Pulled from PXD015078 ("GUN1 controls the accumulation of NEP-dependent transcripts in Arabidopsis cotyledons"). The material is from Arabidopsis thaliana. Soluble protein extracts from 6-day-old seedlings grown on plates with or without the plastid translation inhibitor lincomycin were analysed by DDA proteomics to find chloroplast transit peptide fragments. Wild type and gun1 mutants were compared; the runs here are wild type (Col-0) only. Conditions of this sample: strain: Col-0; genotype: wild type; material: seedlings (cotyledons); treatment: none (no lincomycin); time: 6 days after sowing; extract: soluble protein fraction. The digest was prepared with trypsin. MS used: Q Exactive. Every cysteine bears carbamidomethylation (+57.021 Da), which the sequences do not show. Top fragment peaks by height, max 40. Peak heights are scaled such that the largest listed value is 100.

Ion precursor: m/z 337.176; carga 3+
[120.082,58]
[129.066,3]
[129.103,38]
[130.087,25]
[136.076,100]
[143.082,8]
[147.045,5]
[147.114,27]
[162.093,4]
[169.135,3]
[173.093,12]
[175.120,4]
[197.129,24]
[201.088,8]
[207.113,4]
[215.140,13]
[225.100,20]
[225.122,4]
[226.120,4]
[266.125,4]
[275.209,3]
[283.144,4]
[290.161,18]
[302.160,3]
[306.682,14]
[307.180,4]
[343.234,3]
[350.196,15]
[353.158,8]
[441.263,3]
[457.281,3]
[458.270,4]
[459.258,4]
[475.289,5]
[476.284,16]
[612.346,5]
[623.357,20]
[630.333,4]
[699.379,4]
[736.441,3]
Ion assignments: 136.08 [imm. Y], 120.08 [imm. F], 129.10 [y1-H2O], 147.11 [y1], 130.09 [y1-NH3], 225.10 [internal-SH], 350.20 [y6²⁺], 306.68 [y5²⁺], 353.16 [internal-SHQ], 475.29 [y4], 612.35 [y5], 458.27 [y4-NH3], 283.14 [a2], 699.38 [y6], 266.13 [internal-HQ], 457.28 [y4-H2O]
Proposed peptide: YFSHQSLK
Chance of being right: 99%
Lower-ranked matches: none
PTMs: none
Explained intensity: 65%
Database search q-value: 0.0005
Measured neutral mass: 1008.506 Da
Residues whose order the peaks leave open: Y1-F2, Q5-L7